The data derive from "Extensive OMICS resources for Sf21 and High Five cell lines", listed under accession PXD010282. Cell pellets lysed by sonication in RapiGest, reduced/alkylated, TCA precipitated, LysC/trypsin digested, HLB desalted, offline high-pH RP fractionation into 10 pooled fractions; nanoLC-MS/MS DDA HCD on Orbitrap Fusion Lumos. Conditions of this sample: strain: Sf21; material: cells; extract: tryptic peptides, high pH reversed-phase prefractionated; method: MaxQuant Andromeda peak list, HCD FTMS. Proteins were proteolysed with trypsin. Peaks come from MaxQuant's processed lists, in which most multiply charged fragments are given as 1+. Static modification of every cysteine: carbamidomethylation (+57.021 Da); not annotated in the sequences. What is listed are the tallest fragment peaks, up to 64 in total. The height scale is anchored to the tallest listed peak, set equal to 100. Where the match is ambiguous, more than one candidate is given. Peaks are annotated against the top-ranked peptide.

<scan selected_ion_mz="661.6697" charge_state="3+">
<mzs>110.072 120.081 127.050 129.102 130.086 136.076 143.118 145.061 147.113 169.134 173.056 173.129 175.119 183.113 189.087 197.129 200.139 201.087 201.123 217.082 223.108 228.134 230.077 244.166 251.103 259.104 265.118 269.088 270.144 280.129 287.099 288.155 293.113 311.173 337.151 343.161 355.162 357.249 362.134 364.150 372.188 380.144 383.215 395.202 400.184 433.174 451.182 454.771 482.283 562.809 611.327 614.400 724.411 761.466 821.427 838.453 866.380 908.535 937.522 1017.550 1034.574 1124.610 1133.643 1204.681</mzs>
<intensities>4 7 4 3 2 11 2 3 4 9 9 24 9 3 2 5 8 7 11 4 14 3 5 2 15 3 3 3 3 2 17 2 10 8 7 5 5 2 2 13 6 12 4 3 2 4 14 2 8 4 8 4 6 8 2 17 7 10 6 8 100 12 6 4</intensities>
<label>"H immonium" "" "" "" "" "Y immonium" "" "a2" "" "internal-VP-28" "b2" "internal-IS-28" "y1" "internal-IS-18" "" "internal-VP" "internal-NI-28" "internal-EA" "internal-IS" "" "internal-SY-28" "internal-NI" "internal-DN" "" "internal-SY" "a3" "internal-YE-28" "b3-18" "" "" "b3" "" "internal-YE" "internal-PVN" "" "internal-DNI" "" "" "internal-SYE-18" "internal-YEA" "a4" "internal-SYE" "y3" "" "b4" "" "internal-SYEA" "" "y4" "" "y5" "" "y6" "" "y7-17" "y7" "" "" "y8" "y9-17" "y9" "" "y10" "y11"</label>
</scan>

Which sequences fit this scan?
GDNISYEAVPVNLEVAHR [99%]

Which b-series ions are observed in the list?
b2, b3 and b4.